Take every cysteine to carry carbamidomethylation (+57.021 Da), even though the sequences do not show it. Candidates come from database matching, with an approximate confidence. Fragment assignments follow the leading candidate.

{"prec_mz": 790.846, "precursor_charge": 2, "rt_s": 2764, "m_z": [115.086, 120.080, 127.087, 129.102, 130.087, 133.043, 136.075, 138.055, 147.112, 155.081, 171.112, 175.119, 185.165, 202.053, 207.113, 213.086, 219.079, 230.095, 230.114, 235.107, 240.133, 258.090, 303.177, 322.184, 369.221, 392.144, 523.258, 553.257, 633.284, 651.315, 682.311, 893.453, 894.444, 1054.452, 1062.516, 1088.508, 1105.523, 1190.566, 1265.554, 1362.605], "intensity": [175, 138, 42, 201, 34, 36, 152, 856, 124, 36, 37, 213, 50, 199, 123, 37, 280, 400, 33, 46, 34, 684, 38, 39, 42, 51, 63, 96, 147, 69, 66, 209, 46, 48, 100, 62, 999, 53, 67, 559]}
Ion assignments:
175.119: y1+
523.258: y5+
651.315: y6+
893.453: y8+
1105.523: y10+
553.257: y10++
1265.554: y11+
633.284: y11++
1362.605: y12+
219.079: b2+
1088.508: y10-NH3+
155.081: b2-CH4SO+
213.086: int(PD)
230.095: int(PC-CO)
258.090: int(PC)
120.080: Imm-F
133.043: Imm-C(cam)
Hits:
* AM(ox)PCPDELQGFGSR [99%]
Chemical formula: C65H101N19O23S2
Share of listed intensity explained: 61%
Bond coverage: 7 of 13
Protein: Uncharacterized protein (PANT1444_LOCUS2100, A0A7S0E2K0)
Stretches of unproven order: A1-M2, P5-D6, E7-L8, G10-S13

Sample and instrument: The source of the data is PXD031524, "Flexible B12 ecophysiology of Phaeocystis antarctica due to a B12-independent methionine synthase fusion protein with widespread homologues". Source species: Phaeocystis antarctica. The sample was digested using trypsin. The peptides were measured on Q Exactive.